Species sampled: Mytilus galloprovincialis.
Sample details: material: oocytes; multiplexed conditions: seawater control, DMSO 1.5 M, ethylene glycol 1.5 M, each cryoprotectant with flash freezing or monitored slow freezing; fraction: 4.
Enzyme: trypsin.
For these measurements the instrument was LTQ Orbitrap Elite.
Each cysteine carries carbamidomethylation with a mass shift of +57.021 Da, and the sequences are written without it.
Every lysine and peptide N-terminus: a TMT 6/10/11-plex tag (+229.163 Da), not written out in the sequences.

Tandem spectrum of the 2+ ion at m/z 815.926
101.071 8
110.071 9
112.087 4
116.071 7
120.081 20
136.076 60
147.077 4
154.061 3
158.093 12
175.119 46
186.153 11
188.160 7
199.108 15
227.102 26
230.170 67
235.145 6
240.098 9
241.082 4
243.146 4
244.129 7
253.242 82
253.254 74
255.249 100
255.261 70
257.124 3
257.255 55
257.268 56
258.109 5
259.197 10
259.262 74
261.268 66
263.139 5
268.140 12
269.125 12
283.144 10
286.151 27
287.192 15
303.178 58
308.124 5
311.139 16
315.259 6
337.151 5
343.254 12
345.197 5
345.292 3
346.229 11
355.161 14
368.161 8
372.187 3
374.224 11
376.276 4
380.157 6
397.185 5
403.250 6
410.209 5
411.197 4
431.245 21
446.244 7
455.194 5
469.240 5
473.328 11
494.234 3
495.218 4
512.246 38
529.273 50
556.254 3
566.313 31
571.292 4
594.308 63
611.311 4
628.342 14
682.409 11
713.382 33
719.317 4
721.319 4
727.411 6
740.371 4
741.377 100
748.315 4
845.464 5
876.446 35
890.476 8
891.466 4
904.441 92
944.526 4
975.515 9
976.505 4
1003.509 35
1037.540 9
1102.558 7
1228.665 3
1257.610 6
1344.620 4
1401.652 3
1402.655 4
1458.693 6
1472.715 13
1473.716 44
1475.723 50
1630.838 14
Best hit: GSGYFYVVPEQR [very high, 99%]
Formula: C73[13C]4H112N17[15N]O21; Calculated mass: 1629.8354 Da; Cleavages seen: 10 of 11; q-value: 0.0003; Measured neutral mass: 1629.837 Da
Peak annotations:
y1	175.12
y2	303.18
y4	529.27
y5	628.34
y6	727.41
y7	890.48
y8	1037.54
b1	287.19
b2	374.22
b3	431.25
b4	594.31
b5	741.38
b6	904.44
b7	1003.51
y1-NH3	158.09
y2-NH3	286.15
y4-NH3	512.25
y5-NH3	611.31
a1	259.20
a2	346.23
a3	403.25
a4	566.31
a5	713.38
a6	876.45
a7	975.52
parent	1630.84
int SGY	308.12
int PEQ-H2O	337.15
int PEQ	355.16
int GYF	368.16
int FYV	410.21
int SGYF	455.19
immonium Q	101.07
immonium R-NH3	112.09
immonium F	120.08
immonium Y	136.08
whole tag	230.17